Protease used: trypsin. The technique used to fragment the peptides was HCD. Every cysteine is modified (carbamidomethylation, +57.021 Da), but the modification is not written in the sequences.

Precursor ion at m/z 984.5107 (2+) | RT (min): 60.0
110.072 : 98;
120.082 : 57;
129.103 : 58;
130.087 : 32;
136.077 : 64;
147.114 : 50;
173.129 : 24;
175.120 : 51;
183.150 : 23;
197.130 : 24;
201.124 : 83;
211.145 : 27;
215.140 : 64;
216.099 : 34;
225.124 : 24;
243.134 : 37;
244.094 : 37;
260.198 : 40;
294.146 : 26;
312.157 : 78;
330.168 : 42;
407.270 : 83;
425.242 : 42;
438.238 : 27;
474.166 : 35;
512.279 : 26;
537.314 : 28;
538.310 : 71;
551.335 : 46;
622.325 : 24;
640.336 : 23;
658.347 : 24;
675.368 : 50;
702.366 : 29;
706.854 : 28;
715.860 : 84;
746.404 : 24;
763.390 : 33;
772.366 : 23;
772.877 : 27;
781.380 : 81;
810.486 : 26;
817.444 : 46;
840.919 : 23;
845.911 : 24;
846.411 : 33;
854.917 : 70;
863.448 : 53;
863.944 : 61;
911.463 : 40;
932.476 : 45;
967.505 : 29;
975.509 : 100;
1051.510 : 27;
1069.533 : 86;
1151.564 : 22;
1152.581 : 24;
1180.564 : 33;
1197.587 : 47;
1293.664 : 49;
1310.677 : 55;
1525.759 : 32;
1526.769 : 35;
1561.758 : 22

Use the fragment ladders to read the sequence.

With a charge of 2+, the precursor at m/z 984.5107 amounts to 1967.007 Da as a neutral molecule.

y-ion series, C-terminus onward, starting at 19.018 (water plus a proton):
y1 147.114: +128.096 = K
y2 260.198: +113.084 = L/I
y3 407.270: +147.072 = F
y4 538.310: +131.040 = M
y5 675.368: +137.058 = H
y6 746.404: +71.036 = A
y7 817.444: +71.040 = A
y8 932.476: +115.032 = D
y9 1069.533: +137.057 = H
y10 1197.587: +128.054 = Q
y11 1310.677: +113.090 = L/I
y13 1525.759: +215.082 = a gap that fits N + T, or Q + S (order open)
MH+ - last y ion: 442.26 = a gap (residues unknown)

b series from the N-terminal end, starting value H+ (1.007):
b2 243.134: +242.127 = a gap that fits E + L/I, or K + N (order open)
b3 330.168: +87.034 = S
b(n) 658.347: +328.179 = a gap (residues unknown)
b(n) 1151.564: +493.217 = a gap (residues unknown)

Between the cleavages of b 330.168 and y 1525.759, by the precursor mass: 113.09 = L/I

Reading, N- to C-terminus: [gap 242.127]SL[gap 215.082]LQHDAAHMFLK (unresolved stretches are given as masses). L is written for L/I.

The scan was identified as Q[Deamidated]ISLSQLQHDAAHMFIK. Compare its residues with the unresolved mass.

242.127 Da is Q[Deamidated]I, whose residues add up to 242.127.
215.082 Da is SQ, whose residues add up to 215.091.
Whole peptide: calculated 1966.993 Da, measured 1967.007.

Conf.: almost certain, 99%
Peak annotations: y1 at 147.114; y2 at 260.198; y3 at 407.270; y4 at 538.310; y5 at 675.368; y6 at 746.404; y7 at 817.444; y8 at 932.476; y9 at 1069.533; y10 at 1197.587; y11 at 1310.677; y13 at 1525.759; y13++ at 763.390; y15++ at 863.448; b2 at 243.134; b3 at 330.168; b6 at 658.347; b10 at 1151.564; b12 at 1293.664; b13++ at 715.860; b14 at 1561.758; b14++ at 781.380; b15++ at 854.917; b16++ at 911.463; y1-H2O at 129.103; y1-NH3 at 130.087; y9-H2O at 1051.510; y10-NH3 at 1180.564; b2-H2O at 225.124; b3-H2O at 312.157; b4-H2O at 425.242; b5-H2O at 512.279; b6-H2O at 640.336; b13-H2O++ at 706.854; b14-H2O++ at 772.366; b14-NH3++ at 772.877; b15-H2O++ at 845.911; b15-NH3++ at 846.411; a2 at 215.140; precursor-H2O++ at 975.509; int(IS-CO) at 173.129; int(IS) at 201.124; int(SQ) at 216.099; immonium H at 110.072; immonium F at 120.082; y15++ isotope at 863.944; y13 isotope at 1526.769